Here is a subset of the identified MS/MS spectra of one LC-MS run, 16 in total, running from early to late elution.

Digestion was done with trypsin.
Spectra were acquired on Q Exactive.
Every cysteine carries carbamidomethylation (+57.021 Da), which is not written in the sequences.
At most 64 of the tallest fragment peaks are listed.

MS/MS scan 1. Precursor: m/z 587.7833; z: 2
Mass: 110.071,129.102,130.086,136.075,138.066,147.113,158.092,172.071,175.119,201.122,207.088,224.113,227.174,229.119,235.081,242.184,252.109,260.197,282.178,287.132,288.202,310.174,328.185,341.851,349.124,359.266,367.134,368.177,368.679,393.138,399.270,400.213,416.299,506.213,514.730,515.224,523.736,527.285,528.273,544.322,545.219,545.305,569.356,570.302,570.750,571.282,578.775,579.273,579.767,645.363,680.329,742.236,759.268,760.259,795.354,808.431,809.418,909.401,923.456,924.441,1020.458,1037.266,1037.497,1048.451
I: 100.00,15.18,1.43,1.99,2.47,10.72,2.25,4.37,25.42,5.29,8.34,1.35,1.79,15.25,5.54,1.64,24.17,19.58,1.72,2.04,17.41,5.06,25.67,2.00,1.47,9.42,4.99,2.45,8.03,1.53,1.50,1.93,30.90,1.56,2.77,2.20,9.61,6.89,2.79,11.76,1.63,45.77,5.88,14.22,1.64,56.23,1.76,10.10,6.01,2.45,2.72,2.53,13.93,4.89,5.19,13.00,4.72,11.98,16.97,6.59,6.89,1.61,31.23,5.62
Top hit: HNDYNDLRK (99%)
Calculated monoisotopic mass: 1173.5527 Da
Matched intensity: 47%
Backbone bonds with an ion: 6 of 8
Stretches of unproven order: N5-D6, L7-R8
Assigned peaks: 110.071: immonium H; 129.102: y1-18; 130.086: y1-17; 136.075: immonium Y; 147.113: y1; 201.122: internal DL-28; 224.113: a2; 229.119: internal DL; 235.081: b2-17; 252.109: b2; 349.124: b3-18; 367.134: b3; 393.138: internal NDY; 399.270: y3-17; 416.299: y3; 506.213: b8-17^2; 514.730: b8^2; 578.775: parent-18^2; 579.273: parent-17^2; 645.363: y5; 742.236: b6-17; 759.268: b6; 808.431: y6; 923.456: y7; 1037.497: y8

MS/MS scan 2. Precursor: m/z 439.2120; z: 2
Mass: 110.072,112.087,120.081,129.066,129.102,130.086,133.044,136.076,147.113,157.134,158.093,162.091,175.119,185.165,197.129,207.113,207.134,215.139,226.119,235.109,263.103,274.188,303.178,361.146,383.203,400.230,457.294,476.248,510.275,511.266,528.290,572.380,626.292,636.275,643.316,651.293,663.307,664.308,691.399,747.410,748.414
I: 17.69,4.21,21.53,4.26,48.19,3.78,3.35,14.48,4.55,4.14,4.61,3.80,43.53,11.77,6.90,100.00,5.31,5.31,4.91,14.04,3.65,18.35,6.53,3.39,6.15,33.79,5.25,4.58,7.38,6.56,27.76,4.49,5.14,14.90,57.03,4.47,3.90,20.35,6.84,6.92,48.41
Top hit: SFDQPQR (99%)
Calculated monoisotopic mass: 876.4090 Da
Matched intensity: 55%
Backbone bonds with an ion: 5 of 6
Stretches of unproven order: S1-F2
Assigned peaks: 112.087: immonium R-17; 120.081: immonium F; 158.093: y1-17; 175.119: y1; 207.113: a2; 226.119: internal QP; 235.109: b2; 263.103: internal FD; 303.178: y2; 383.203: y3-17; 400.230: y3; 511.266: y4-17; 528.290: y4; 626.292: y5-17; 643.316: y5

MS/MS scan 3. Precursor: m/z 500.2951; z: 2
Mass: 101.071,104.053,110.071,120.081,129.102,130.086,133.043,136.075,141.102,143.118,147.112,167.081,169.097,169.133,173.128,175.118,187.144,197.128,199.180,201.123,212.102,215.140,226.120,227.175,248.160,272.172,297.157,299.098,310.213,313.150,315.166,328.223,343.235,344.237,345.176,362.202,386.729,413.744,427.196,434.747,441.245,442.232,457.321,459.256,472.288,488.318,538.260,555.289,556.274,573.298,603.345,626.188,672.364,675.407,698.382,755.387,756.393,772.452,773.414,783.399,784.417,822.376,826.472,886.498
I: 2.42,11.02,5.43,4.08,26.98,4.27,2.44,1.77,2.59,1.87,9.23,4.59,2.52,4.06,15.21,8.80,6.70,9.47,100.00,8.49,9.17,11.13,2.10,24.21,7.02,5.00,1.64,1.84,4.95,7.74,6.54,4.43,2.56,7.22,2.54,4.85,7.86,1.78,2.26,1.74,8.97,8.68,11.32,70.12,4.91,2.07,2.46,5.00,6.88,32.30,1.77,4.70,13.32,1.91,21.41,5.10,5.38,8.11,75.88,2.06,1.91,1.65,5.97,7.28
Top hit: LITVNPNTK (99%)
Calculated monoisotopic mass: 998.5760 Da
Matched intensity: 76%
Backbone bonds with an ion: 8 of 8
Stretches of unproven order: none
Assigned peaks: 129.102: y1-18; 130.086: y1-17; 147.112: y1; 173.128: internal TV-28; 187.144: internal IT-28; 197.128: internal IT-18; 199.180: a2; 201.123: internal TV; 212.102: internal NP; 215.140: internal IT; 227.175: b2; 248.160: y2; 297.157: internal TVN-18; 310.213: b3-18; 313.150: internal PNT; 315.166: internal TVN; 328.223: b3; 345.176: y3-17; 362.202: y3; 427.196: internal NPNT; 434.747: y8-18^2; 441.245: y4-18; 442.232: y4-17; 459.256: y4; 555.289: y5-18; 556.274: y5-17; 573.298: y5; 672.364: y6; 756.393: y7-17; 773.414: y7; 886.498: y8

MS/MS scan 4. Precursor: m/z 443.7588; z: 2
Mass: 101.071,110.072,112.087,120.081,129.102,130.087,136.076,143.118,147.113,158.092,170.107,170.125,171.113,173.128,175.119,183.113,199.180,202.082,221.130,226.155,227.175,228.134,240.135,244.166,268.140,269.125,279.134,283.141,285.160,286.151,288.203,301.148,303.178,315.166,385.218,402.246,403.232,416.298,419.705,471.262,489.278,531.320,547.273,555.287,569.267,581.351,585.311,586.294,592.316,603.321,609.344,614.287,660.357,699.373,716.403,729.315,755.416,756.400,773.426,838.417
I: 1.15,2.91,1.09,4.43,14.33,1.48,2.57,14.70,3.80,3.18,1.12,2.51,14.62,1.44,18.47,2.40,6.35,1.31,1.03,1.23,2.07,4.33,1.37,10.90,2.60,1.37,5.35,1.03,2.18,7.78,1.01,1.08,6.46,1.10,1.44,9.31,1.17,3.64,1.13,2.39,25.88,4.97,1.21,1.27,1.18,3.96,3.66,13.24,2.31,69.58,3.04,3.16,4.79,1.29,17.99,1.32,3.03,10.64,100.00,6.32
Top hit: IGINSVQR (99%)
Calculated monoisotopic mass: 885.5032 Da
Matched intensity: 75%
Backbone bonds with an ion: 7 of 7
Stretches of unproven order: none
Assigned peaks: 101.071: immonium Q; 112.087: immonium R-17; 143.118: a2; 158.092: y1-17; 171.113: b2; 175.119: y1; 202.082: internal NS; 228.134: internal IN; 283.141: internal NSV-18; 286.151: y2-17; 301.148: internal NSV; 303.178: y2; 315.166: internal INS; 385.218: y3-17; 402.246: y3; 471.262: y4-18; 489.278: y4; 585.311: y5-18; 586.294: y5-17; 603.321: y5; 699.373: y6-17; 716.403: y6; 755.416: y7-18; 756.400: y7-17; 773.426: y7

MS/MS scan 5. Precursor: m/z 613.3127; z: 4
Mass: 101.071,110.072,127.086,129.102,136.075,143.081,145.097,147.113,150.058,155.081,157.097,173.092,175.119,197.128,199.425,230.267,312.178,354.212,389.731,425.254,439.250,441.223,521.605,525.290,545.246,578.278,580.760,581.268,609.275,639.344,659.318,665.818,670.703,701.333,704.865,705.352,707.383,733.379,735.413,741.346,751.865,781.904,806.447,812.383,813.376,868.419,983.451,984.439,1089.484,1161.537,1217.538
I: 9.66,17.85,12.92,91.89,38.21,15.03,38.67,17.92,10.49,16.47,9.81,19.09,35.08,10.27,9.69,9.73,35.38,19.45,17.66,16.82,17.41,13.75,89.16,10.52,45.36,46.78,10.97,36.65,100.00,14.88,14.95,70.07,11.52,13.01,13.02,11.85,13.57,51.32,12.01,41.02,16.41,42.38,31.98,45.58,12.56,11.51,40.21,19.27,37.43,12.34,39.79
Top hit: HKIEAGVAAATALGAGGYAYHEHR (98%)
Calculated monoisotopic mass: 2449.2251 Da
Matched intensity: 63%
Backbone bonds with an ion: 16 of 23
Stretches of unproven order: H1-I3, E4-V7, G16-Y18
Assigned peaks: 110.072: immonium H; 127.086: b3^3; 129.102: internal GV-28; 136.075: immonium Y; 143.081: internal AA; 145.097: internal AT-28; 155.081: internal AT-18; 157.097: internal GV; 173.092: internal AT; 175.119: y1; 312.178: y2; 439.250: b9^2; 441.223: y3; 525.290: b11^2; 545.246: y9^2; 578.278: y4; 580.760: y10^2; 609.275: y11^2; 665.818: y12^2; 701.333: y13^2; 735.413: b7; 741.346: y5; 751.865: y14^2; 806.447: b8; 812.383: y6; 1089.484: y9; 1217.538: y11

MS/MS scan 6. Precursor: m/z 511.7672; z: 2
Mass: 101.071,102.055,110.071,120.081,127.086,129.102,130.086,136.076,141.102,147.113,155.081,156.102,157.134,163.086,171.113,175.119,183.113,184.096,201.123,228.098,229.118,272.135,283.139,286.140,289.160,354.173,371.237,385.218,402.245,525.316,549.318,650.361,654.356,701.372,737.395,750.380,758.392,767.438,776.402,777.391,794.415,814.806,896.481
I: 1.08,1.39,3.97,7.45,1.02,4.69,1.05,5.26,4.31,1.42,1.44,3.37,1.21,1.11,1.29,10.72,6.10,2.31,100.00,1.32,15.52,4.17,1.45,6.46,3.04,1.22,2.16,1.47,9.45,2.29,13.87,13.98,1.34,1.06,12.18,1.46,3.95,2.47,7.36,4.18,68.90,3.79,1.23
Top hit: DLGSTFLNR (99%)
Calculated monoisotopic mass: 1021.5193 Da
Matched intensity: 82%
Backbone bonds with an ion: 7 of 8
Stretches of unproven order: D1-L2
Assigned peaks: 120.081: immonium F; 171.113: internal LG; 175.119: y1; 201.123: a2; 229.118: b2; 272.135: y2-17; 286.140: b3; 289.160: y2; 385.218: y3-17; 402.245: y3; 549.318: y4; 650.361: y5; 737.395: y6; 776.402: y7-18; 777.391: y7-17; 794.415: y7

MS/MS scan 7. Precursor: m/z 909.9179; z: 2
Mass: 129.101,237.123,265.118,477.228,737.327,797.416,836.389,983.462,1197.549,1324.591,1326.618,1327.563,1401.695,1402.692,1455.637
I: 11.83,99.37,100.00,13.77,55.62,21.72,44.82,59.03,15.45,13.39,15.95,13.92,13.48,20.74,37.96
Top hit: TYVEEDVFVTDESGTK (90%)
Calculated monoisotopic mass: 1817.8207 Da
Matched intensity: 82%
Backbone bonds with an ion: 7 of 15
Stretches of unproven order: T1-Y2, D6-V7, T10-K16
Assigned peaks: 129.101: y1-18; 237.123: a2; 265.118: b2; 737.327: y7; 836.389: y8; 983.462: y9; 1197.549: y11; 1326.618: y12; 1455.637: y13

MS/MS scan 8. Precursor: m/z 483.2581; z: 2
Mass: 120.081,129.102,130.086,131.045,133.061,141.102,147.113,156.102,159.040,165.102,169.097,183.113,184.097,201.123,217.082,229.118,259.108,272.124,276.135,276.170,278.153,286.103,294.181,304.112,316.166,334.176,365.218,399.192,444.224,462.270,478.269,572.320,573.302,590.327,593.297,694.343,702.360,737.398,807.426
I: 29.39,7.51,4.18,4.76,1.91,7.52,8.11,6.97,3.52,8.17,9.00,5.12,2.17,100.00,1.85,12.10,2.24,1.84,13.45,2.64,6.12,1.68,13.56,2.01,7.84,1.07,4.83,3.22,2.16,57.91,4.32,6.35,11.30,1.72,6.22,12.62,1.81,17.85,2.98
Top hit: DIFQPAFK (99%)
Calculated monoisotopic mass: 964.5018 Da
Matched intensity: 78%
Backbone bonds with an ion: 6 of 7
Stretches of unproven order: D1-I2
Assigned peaks: 120.081: immonium F; 129.102: y1-18; 130.086: y1-17; 141.102: internal PA-28; 147.113: y1; 169.097: internal PA; 201.123: a2; 229.118: b2; 276.135: internal FQ; 276.170: y2-18; 294.181: y2; 316.166: internal PAF; 365.218: y3; 444.224: internal FQPA; 462.270: y4; 573.302: y5-17; 590.327: y5; 737.398: y6

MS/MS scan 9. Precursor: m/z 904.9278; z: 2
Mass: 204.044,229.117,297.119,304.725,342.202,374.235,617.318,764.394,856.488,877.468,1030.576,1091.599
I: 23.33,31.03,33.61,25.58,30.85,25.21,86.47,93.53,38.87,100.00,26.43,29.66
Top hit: EANDQCTLLFNEVQK (90%)
Calculated monoisotopic mass: 1807.8411 Da
Matched intensity: 56%
Backbone bonds with an ion: 4 of 14
Stretches of unproven order: E1-C6, T7-L8, L9-F10, N11-E12, V13-K15
Assigned peaks: 229.117: internal EV; 297.119: b3-18; 374.235: y3; 617.318: y5; 877.468: y7; 1091.599: y9

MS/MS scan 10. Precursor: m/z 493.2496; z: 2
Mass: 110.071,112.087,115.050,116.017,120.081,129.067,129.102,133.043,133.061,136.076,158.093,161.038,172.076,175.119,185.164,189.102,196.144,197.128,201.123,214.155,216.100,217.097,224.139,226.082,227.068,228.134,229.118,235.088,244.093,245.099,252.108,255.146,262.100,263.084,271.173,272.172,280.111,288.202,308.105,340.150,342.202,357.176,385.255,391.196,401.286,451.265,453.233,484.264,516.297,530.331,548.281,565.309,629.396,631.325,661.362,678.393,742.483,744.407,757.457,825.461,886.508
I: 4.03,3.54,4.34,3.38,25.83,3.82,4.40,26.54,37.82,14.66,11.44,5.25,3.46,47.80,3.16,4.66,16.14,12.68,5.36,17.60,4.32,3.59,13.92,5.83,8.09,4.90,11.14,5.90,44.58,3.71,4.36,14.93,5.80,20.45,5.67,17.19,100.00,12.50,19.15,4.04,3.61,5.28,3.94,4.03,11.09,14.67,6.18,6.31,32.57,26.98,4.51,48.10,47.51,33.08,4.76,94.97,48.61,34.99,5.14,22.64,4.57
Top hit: CFLNYLR (99%)
Calculated monoisotopic mass: 984.4851 Da
Matched intensity: 45%
Backbone bonds with an ion: 6 of 6
Stretches of unproven order: none
Assigned peaks: 112.087: immonium R-17; 120.081: immonium F; 133.043: a1; 136.076: immonium Y; 158.093: y1-17; 175.119: y1; 228.134: internal LN; 271.173: y2-17; 280.111: a2; 288.202: y2; 308.105: b2; 391.196: internal LNY; 451.265: y3; 548.281: y4-17; 565.309: y4; 661.362: y5-17; 678.393: y5; 825.461: y6

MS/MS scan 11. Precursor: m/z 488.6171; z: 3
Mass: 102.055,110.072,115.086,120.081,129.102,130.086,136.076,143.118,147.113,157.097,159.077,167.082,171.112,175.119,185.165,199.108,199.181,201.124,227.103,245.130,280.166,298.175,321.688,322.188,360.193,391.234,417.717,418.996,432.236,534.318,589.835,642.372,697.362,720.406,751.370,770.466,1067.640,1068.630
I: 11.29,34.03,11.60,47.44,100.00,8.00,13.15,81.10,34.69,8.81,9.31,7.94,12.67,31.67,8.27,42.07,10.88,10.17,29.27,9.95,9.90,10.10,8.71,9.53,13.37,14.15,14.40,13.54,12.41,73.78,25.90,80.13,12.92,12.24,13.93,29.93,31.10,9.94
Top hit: GLPEPSLKPIWAR (99%)
Calculated monoisotopic mass: 1462.8296 Da
Matched intensity: 54%
Backbone bonds with an ion: 6 of 12
Stretches of unproven order: G1-L2, P3-E4, P5-L7, P9-I10, W11-A12
Assigned peaks: 102.055: immonium E; 143.118: a2; 171.112: b2; 175.119: y1; 199.108: internal PE-28; 201.124: internal SL; 227.103: internal PE; 280.166: internal PSL-18; 298.175: internal PSL; 321.688: y5^2; 432.236: y3; 534.318: y9^2; 589.835: y10-18^2; 642.372: y5; 770.466: y6; 1067.640: y9

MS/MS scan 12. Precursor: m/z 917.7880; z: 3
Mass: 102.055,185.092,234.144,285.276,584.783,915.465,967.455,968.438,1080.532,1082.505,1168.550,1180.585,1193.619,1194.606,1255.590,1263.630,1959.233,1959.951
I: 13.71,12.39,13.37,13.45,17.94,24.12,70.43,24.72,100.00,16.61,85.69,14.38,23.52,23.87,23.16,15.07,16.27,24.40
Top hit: TTNVHGDELIITTTSPYEQQAFASK (90%)
Calculated monoisotopic mass: 2750.3399 Da
Matched intensity: 68%
Backbone bonds with an ion: 6 of 24
Stretches of unproven order: T1-L9, P16-A23, S24-K25
Assigned peaks: 102.055: immonium E; 185.092: b2-18; 234.144: y2; 584.783: y10^2; 967.455: b9; 1080.532: b10; 1168.550: y10; 1193.619: b11; 1255.590: y11

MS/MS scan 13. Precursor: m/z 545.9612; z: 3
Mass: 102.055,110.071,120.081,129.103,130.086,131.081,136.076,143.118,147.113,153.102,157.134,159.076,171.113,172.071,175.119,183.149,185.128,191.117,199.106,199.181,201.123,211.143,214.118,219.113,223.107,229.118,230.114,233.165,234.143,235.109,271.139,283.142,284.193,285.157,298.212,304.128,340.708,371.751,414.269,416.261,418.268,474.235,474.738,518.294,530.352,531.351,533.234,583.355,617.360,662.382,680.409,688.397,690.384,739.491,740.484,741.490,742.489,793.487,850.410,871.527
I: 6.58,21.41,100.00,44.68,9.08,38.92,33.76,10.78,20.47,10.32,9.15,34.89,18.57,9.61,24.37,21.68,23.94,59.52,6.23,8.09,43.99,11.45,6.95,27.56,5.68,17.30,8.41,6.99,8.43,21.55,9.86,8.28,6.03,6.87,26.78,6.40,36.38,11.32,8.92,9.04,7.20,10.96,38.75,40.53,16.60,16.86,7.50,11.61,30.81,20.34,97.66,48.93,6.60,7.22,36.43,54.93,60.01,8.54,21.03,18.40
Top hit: SAASYALGNIAVGNLSK (90%)
Calculated monoisotopic mass: 1634.8628 Da
Matched intensity: 25%
Backbone bonds with an ion: 7 of 16
Stretches of unproven order: S1-A2, S4-I10, G13-L15
Assigned peaks: 129.103: y1-18; 130.086: y1-17; 131.081: a2; 136.076: immonium Y; 147.113: y1; 159.076: b2; 230.114: b3; 234.143: y2; 271.139: internal VGN; 285.157: internal LGN; 518.294: y5; 533.234: b6-18; 617.360: y6; 688.397: y7

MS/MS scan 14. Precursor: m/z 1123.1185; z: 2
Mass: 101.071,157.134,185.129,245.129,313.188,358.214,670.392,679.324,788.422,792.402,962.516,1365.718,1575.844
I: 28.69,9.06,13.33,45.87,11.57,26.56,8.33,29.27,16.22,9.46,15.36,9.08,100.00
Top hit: ALQPFLPIFQQGLISGSAETK (90%)
Calculated monoisotopic mass: 2244.2154 Da
Matched intensity: 100%
Backbone bonds with an ion: 7 of 20
Stretches of unproven order: A1-L2, P4-L6, P7-I8, F9-Q11, G12-L13, S15-K21
Assigned peaks: 101.071: immonium Q; 157.134: a2; 185.129: b2; 245.129: internal PF; 313.188: b3; 358.214: internal PFL; 670.392: b6; 679.324: y7; 788.422: y15^2; 792.402: y8; 962.516: y10; 1365.718: y13; 1575.844: y15

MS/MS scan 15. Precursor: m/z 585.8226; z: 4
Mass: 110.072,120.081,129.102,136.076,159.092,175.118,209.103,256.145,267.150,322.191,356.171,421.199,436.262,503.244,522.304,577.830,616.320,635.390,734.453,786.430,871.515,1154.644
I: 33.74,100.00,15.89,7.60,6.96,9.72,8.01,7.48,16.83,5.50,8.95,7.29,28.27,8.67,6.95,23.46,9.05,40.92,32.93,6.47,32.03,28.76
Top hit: FFAHLLGTDALPWHVLAYIR (90%)
Calculated monoisotopic mass: 2339.2579 Da
Matched intensity: 94%
Backbone bonds with an ion: 9 of 19
Stretches of unproven order: F1-H4, L6-G7, T8-L11, P12-W13, A17-I19
Assigned peaks: 110.072: immonium H; 120.081: immonium F; 136.076: immonium Y; 159.092: immonium W; 175.118: y1; 209.103: internal AH; 267.150: a2; 356.171: internal FAH; 421.199: internal PWH; 436.262: y7^2; 503.244: b4; 522.304: y4; 577.830: y9^2; 616.320: b5; 635.390: y5; 734.453: y6; 786.430: b7; 871.515: y7; 1154.644: y9

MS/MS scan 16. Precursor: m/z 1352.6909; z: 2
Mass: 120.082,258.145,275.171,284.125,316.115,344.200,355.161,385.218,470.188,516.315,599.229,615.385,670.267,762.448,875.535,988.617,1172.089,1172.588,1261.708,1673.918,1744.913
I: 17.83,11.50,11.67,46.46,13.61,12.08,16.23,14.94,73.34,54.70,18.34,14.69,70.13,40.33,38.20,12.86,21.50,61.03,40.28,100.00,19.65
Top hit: ITFPGEADEAPDTVTGDIIFVLQQK (90%)
Calculated monoisotopic mass: 2703.3643 Da
Matched intensity: 79%
Backbone bonds with an ion: 9 of 24
Stretches of unproven order: I1-F3, P4-A10, P11-V14, T15-D17, L22-Q23, Q24-K25
Assigned peaks: 120.082: immonium F; 258.145: y2-17; 275.171: y2; 284.125: internal PGE; 316.115: internal EAD; 344.200: b3-18; 355.161: internal PGEA; 385.218: y3-18; 470.188: internal PGEAD; 516.315: y4; 599.229: internal PGEADE; 615.385: y5; 762.448: y6; 875.535: y7; 988.617: y8; 1172.089: y22^2; 1261.708: y11; 1673.918: y15